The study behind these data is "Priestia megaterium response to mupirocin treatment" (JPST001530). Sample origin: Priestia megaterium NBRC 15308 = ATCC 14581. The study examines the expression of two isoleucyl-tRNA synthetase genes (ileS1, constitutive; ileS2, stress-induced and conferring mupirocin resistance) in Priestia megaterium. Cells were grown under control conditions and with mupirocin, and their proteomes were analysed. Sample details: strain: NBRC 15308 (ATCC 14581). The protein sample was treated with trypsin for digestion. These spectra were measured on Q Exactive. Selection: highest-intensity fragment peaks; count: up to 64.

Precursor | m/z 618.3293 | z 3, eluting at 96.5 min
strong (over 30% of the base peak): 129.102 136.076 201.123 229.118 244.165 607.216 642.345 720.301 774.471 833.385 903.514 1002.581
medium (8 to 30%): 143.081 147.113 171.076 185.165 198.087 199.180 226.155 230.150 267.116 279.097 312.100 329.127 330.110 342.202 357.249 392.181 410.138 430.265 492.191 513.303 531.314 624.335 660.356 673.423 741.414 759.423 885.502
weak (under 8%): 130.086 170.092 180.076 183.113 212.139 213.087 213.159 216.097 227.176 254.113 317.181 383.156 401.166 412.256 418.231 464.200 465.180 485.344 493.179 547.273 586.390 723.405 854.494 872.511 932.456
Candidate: QSMYDLIVETSTKLPK
Assignment confidence: firm, 99%
Competing matches: none
Modified residues: none; Elemental formula: C82H137N19O27S; Cleavages seen: 10 of 15; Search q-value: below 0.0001
Interpreted peaks: y1-H2O (129.102); y1-NH3 (130.086); Y immonium (136.076); y1 (147.113); int IV-CO (185.165); b2-H2O (198.087); int LI-CO (199.180); int DL-CO (201.123); int TK-H2O (212.139); int IV (213.159); b2 (216.097); y2-H2O (226.155); int LI (227.176); int DL (229.118); int TK (230.150); y2 (244.165); int YD (279.097); int STK (317.181); b3-H2O (329.127); b3-NH3 (330.110); int DLI (342.202); y3 (357.249); int YDL (392.181); int MYD (410.138); int TSTK (418.231); int STKL (430.265); y4 (485.344); b4-H2O (492.191); b4-NH3 (493.179); y5 (586.390); b5-H2O (607.216); y6 (673.423); b6-H2O (720.301); y7 (774.471); b7-H2O (833.385); y8-H2O (885.502); y8 (903.514); b8-H2O (932.456); y9 (1002.581)